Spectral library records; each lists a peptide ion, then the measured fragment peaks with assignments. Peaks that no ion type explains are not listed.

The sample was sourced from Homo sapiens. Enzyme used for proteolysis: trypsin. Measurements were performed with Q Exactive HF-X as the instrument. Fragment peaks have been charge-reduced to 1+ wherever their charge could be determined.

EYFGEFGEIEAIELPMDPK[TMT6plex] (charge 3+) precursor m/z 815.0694
102.055	68	a1
120.081	143	imm. F
136.076	33	imm. Y
157.133	30	internal AI-CO
183.149	20	internal LP-CO
185.128	23	internal AI
187.071	55	internal GE
201.087	21	internal EA
201.105	111	internal PM-CO
205.097	29	internal FG
211.144	26	internal LP
215.139	31	internal EI-CO
229.100	44	internal PM
230.170	228	whole tag
237.168	25	y2^2
243.134	72	internal EI
265.118	97	a2
277.118	16	internal EF
293.113	51	b2
300.155	19	internal GEI
314.171	40	internal IEA
334.139	132	internal FGE
344.127	126	internal PMD
376.275	108	y1
422.171	42	b3-H2O
463.181	17	internal EFGE
473.328	999	y2
479.193	26	b4-H2O
497.203	14	b4
588.355	87	y3
608.235	31	b5-H2O
626.245	19	b5
719.396	35	y4
929.531	17	y6
941.367	16	b8-H2O
959.377	35	b8
1072.461	17	b9
Confidence in the match: high

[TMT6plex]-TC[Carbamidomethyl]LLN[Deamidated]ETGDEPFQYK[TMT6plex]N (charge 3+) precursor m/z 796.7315
101.071	107	imm. Q
102.055	123	imm. E
120.081	267	imm. F
136.076	196	imm. Y
217.082	93	internal N[Deamidated]E-CO
217.134	332	internal PF-CO
229.118	61	internal LN[Deamidated]
230.170	999	whole tag
245.077	142	internal N[Deamidated]E
245.128	186	internal PF
274.103	129	internal TGD
276.135	81	internal FQ
331.218	114	b1
373.187	187	internal PFQ
473.292	76	y2-NH3
490.319	387	y2
491.248	254	b2
521.328	112	internal YK[TMT6plex]
576.336	179	a3
604.333	520	b3
649.389	54	internal QYK[TMT6plex]
653.382	504	y3
689.423	85	a4
717.417	545	b4
763.431	65	y4-H2O
764.414	213	y4-NH3
781.442	223	y4
832.444	449	b5
893.510	94	internal PFQYK[TMT6plex]
928.510	133	y5
961.486	357	b6
1008.536	120	y6-NH3
1025.562	338	y6
1062.535	52	b7
1234.578	239	b9
1335.632	92	a10
1363.623	177	b10
Confidence in the match: high